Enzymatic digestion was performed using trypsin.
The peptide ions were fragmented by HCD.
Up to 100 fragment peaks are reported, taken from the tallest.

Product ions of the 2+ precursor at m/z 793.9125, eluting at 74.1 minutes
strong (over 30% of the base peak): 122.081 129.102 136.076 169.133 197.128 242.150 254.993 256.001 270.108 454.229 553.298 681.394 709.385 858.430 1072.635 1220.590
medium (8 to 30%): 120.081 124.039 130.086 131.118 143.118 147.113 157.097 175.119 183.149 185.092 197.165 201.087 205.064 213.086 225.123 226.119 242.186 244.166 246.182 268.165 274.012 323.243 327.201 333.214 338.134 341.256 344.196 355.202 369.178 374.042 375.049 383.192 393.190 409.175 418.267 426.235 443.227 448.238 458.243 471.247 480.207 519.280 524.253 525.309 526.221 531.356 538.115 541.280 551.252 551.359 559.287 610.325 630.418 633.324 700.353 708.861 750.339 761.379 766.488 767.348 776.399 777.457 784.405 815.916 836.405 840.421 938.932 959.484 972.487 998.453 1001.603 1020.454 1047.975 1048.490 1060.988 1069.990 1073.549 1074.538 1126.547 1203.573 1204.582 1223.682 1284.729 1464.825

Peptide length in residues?
Length: 16 residues.

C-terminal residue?
K = lysine.

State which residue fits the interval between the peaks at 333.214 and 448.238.
Measured gap 115.024 versus residue mass 115.027: a match to asparagine (N) with deamidation.

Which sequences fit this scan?
GIPVFNTPGANAN(+0.98)SVK
Probability correct: 98%

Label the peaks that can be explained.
{"147.113": "y1 +K", "246.182": "y2 +V", "333.214": "y3 +S", "448.238": "y4 +N(+0.98)", "519.280": "y5 +A", "633.324": "y6 +N", "761.379": "y8 +GA", "858.430": "y9 +P", "959.484": "y10 +T", "1220.590": "y12 +FN", "708.861": "y14^2 +PV", "268.165": "b3 +GIP", "129.102": "y1-H2O", "130.086": "y1-NH3", "840.421": "y9-H2O", "1203.573": "y12-NH3", "700.353": "y14-NH3^2", "143.118": "a2", "120.081": "immonium F", "1204.582": "y12-NH3 M+1"}

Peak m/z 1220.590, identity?
m/z 1220.590, ion y12, the last 12 residues (FNTPGANANSVK), charge 1+.

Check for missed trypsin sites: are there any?
Zero.

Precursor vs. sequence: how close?
The mass error is +0.3 ppm, as the calculated m/z is 793.9123.

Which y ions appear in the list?
y1, y2, y3, y4, y5, y6, y8, y9, y10, y12 and y14.